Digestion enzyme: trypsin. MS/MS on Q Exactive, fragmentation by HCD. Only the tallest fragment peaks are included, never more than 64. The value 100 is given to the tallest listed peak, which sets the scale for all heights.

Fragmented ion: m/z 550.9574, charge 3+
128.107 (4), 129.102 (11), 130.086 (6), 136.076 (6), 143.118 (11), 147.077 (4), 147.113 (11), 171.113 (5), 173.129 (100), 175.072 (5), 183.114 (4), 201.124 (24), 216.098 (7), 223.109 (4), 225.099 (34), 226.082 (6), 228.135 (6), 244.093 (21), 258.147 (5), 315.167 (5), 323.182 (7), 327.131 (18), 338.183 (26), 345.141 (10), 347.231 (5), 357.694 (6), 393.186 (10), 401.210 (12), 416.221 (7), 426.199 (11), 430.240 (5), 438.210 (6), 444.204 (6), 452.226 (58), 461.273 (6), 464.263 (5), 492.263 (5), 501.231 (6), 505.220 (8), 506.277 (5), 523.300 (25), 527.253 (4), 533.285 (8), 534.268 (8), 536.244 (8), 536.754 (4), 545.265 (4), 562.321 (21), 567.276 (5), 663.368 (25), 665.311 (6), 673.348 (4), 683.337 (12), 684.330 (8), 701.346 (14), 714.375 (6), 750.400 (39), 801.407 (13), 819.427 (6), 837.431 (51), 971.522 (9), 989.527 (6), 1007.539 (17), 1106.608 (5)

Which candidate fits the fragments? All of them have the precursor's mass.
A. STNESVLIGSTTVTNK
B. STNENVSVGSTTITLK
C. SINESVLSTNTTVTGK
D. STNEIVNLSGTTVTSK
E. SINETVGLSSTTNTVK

Candidate E: SINETVGLSSTTNTVK. Matching the b and y ions to the spectrum gives 5 for A, 1 for B, 4 for C, 4 for D and 12 for E.

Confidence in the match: firm
What each peak is: a(2) = 173.129, y(8) = 837.431, y(7) = 750.400, y(6) = 663.368, b(2) = 201.124, y(5) = 562.321, int(NE) = 244.093, int(NET-H2O) = 327.131, y(10) = 1007.539, b(7) = 701.346, b(7)-H2O = 683.337, b(4)-H2O = 426.199, int(GL-CO) = 143.118, y(1) = 147.113, y(1)-H2O = 129.102, int(NET) = 345.141, y(6)-H2O 2+ = 323.182, int(TN) = 216.098, int(IN) = 228.135, y(10)-H2O = 989.527, y(4) = 461.273, int(NE-H2O) = 226.082, y(8)-H2O = 819.427, y(1)-NH3 = 130.086, b(3) = 315.167, int(GL) = 171.113, y(11) = 1106.608, int(SS) = 175.072, int(TVG) = 258.147, y(3) = 347.231, b(2)-H2O = 183.114, int(SS-CO) = 147.077